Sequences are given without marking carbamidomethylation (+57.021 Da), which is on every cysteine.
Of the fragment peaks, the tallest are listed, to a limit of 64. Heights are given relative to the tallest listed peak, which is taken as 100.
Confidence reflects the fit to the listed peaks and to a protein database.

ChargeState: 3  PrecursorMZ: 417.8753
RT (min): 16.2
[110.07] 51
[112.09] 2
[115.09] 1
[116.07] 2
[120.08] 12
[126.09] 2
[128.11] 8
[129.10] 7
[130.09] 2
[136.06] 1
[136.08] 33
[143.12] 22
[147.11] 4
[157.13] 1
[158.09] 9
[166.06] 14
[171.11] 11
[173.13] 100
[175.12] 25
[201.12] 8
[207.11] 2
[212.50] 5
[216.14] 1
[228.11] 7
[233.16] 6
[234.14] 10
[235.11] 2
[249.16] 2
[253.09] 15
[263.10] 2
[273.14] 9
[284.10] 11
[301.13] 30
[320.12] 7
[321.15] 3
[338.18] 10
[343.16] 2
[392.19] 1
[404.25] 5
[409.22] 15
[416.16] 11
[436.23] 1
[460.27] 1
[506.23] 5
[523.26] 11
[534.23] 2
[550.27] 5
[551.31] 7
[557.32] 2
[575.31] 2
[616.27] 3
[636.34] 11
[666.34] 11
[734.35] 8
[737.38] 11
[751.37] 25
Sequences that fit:
- SLYHDLNAYR, 99%
PTMs: none
Calculated monoisotopic mass: 1250.6044 Da
Share of listed intensity explained: 68%
Order not shown by the fragments: S1-L2, Y3-H4
Peak labels: 173.13 (a2), 110.07 (imm(H)), 136.08 (imm(Y)), 301.13 (int YH), 175.12 (y1), 751.37 (y6), 253.09 (int HD), 409.22 (y3), 636.34 (y5), 416.16 (int YHD), 523.26 (y4), 338.18 (y2), 158.09 (y1-17), 273.14 (int YH-28), 201.12 (b2), 734.35 (y6-17), 506.23 (y4-17), 321.15 (y2-17), 616.27 (b5), 235.11 (int AY), 343.16 (int DLN), 207.11 (int AY-28), 112.09 (imm(R-17)), 392.19 (y3-17)

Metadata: The digesting enzyme was trypsin. The data come from Q Exactive.